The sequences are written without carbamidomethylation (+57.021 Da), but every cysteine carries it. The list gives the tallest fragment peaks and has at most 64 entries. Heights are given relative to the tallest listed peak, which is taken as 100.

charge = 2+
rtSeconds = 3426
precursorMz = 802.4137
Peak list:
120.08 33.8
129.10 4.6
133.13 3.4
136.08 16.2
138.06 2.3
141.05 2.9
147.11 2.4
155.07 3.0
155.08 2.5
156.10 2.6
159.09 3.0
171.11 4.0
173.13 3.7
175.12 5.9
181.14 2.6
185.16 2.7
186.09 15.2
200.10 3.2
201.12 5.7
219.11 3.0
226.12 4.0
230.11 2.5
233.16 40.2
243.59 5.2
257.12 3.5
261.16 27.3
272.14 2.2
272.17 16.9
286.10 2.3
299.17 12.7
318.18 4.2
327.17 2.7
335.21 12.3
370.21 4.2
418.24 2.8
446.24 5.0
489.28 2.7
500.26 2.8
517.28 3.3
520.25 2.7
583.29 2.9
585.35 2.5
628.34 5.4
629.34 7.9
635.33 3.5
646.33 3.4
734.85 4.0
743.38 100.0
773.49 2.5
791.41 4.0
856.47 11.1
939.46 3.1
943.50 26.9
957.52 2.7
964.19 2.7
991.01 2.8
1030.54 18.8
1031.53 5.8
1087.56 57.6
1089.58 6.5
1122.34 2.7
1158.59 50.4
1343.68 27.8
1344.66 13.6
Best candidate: FLGQAGSSIPSTWPR, 99%
Modified residues: none | Molecular formula: C73H110N20O21 | Monoisotopic mass: 1602.8154 Da | Mass error: -1.6 ppm | Share of listed intensity explained: 76% | Cleavages seen: 11 of 14 | Protein: 5'-3' exonuclease PLD3 (PLD3, Q8IV08) | Residues: 253-267 | Taxon: Homo sapiens | Observed mass: 1602.813 Da
Identified fragments: 120.08: imm F, 159.09: imm W, 171.11: int LG, 173.13: int SI-CO, 175.12: y1, 186.09: int GQ, 200.10: int QA, 201.12: int SI, 233.16: a2, 257.12: int GQA, 261.16: b2, 272.17: y2, 299.17: int LGQ, 318.18: b3, 370.21: int LGQA, 418.24: a4, 446.24: b4, 489.28: a5, 500.26: b5-NH3, 517.28: b5, 646.33: y5, 743.38: y6, 856.47: y7, 943.50: y8, 1030.54: y9, 1087.56: y10, 1158.59: y11, 1343.68: y13

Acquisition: The analysed material came from Homo sapiens. Recorded for this sample: strain: HCA2-hTert; material: primary fibroblasts; genotype: ATG5 knockout; treatment: heavy SILAC labeling (13C6 Arg, 13C6 Lys); time: 4 days of labeling; medium: SILAC MEM with 15% dialyzed FBS; setting: confluent quiescent culture; fraction: 8. Peptide fragmentation: HCD.